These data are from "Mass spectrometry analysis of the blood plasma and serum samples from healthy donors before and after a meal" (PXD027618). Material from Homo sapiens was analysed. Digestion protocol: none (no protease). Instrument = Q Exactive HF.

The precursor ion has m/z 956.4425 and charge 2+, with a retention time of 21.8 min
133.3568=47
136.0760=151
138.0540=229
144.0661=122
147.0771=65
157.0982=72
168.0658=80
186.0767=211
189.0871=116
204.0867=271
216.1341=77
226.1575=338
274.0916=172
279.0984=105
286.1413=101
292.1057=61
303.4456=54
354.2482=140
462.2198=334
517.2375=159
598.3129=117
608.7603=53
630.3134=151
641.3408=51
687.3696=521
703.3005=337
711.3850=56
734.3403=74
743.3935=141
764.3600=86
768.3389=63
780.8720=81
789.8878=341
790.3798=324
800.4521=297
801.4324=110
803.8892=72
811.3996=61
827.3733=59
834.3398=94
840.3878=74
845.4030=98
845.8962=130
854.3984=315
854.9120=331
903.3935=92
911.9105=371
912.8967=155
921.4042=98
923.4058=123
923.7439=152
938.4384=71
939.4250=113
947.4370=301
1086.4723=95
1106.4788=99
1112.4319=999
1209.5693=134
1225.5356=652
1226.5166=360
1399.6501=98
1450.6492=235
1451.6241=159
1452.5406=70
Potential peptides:
* STRGDADMYDLPKKEDA [near certain, 99%]
Chemical formula: C79H126N22O31S
Theoretical neutral mass: 1910.8680 Da
Intensity explained: 47%
Order not fixed by the main ion series: S1-T2, R3-D5, A6-D7, Y9-D10, P12-K13
Peak assignments:
imm(Y) 136.0760
b2 189.0871
internal-YD 279.0984
internal-PKK 354.2482
y4 462.2198
b5 517.2375
y6 687.3696
b7 703.3005
b14-H2O^2+ 780.8720
b14^2+ 789.8878
y7 800.4521
b8 834.3398
b15-H2O^2+ 845.4030
b15-NH3^2+ 845.8962
b15^2+ 854.3984
b16-NH3^2+ 903.3935
b16^2+ 911.9105
p-H2O^2+ 947.4370
b10 1112.4319
y10 1209.5693
b13 1450.6492